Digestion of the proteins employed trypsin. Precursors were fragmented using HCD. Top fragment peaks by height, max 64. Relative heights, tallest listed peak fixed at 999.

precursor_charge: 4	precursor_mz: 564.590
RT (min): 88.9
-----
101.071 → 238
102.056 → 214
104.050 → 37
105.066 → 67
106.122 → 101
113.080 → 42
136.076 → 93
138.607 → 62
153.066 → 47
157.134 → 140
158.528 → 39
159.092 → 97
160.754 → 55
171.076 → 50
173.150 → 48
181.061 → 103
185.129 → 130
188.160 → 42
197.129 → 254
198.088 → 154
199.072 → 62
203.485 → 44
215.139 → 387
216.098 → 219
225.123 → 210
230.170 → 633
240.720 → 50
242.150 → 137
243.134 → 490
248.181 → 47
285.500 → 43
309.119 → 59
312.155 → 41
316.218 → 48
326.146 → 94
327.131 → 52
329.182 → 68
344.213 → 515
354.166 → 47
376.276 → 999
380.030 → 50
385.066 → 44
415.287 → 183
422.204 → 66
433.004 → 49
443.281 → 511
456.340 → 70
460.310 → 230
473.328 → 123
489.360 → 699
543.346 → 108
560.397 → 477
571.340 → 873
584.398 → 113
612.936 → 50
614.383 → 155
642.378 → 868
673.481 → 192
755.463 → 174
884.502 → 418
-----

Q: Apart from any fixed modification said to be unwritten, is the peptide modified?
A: Yes, namely a TMT 6/10/11-plex tag on the N-terminus and a TMT 6/10/11-plex tag on K16.

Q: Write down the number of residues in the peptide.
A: 16 residues long.

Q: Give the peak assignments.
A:
- y1+ +K[TMT6plex], 376.276
- y2+ +L, 489.360
- y3+ +A, 560.397
- y4+ +L, 673.481
- b1+ +[TMT6plex]-N, 344.213
- b2+ +V, 443.281
- b3+ +Q, 571.340
- b4+ +A, 642.378
- b5+ +L, 755.463
- b6+ +E, 884.502
- a1+, 316.218
- a2+, 415.287
- a3+, 543.346
- a4+, 614.383
- AL-CO internal, 157.134
- AL internal, 185.129
- QS-H2O internal, 198.088
- LE-CO internal, 215.139
- QS internal, 216.098
- LE-H2O internal, 225.123
- LQ internal, 242.150
- LE internal, 243.134
- LQS internal, 329.182
- Imm-Q, 101.071
- Imm-E, 102.056
- cleaved tag, 230.170

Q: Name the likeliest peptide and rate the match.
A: [TMT6plex]-NVQALEIELQSQLALK[TMT6plex] (prob. 0.99)